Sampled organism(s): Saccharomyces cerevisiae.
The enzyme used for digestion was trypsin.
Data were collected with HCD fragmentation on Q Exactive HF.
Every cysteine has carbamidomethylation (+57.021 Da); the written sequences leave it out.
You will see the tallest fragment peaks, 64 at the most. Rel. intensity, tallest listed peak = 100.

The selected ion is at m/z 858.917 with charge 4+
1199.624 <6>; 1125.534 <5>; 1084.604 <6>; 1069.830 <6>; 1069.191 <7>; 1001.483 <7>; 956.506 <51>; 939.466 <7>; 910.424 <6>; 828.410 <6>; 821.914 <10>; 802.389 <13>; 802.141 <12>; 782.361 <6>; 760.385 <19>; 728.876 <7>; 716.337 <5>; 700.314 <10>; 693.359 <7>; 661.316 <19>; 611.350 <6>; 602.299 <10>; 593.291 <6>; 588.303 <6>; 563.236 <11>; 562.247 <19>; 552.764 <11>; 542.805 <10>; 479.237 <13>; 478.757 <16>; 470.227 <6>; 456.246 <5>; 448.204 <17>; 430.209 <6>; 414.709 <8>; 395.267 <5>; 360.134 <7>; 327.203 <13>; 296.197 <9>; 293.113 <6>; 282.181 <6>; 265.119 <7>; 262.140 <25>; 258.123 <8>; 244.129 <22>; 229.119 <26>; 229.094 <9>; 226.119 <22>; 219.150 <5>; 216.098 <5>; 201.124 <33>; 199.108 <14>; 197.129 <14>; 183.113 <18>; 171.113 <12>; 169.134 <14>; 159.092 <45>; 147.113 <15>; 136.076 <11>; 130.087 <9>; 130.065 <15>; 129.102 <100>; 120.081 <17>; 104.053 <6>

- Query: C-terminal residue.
  K, that is, lysine.

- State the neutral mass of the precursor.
  Taking the proton mass 1.00728 off the m/z and then multiplying by 4 gives 3431.639 Da.

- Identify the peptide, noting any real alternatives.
  LDPTKEEDKEFVNNMWAWDKPVVVNGEDK
Reliability: secure, 99%

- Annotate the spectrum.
  129.102 y1-H2O, 956.506 y9, 159.092 W immonium, 201.124 a2, 229.119 b2, 262.140 y2, 244.129 y2-H2O, 562.247 y5, 760.385 y7, 661.316 y6, 120.081 F immonium, 448.204 y4, 478.757 y9(2+), 147.113 y1, 197.129 int PV, 169.134 int PV-CO, 199.108 int PT, 327.203 int PTK, 171.113 int PT-CO, 700.314 int PTKEED, 821.914 y14(2+), 542.805 y10(2+), 130.087 y1-NH3, 296.197 int PVV, 229.094 int NN, 258.123 int WA, 1001.483 y17(2+), 360.134 int NNM, 728.876 y13(2+), 693.359 y12(2+), 1199.624 y11, 104.053 M immonium, 1084.604 y10, 430.209 int WDK, 593.291 b10(2+), 910.424 b8-H2O, 395.267 int PVVV, 456.246 int PTKE

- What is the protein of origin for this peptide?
  Elongation factor 1-gamma 2 (TEF4, P36008), residues 375 to 403.

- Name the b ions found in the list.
  b2 and b10.

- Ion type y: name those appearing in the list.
  y1, y2, y4, y5, y6, y7, y9, y10, y11, y12, y13, y14 and y17.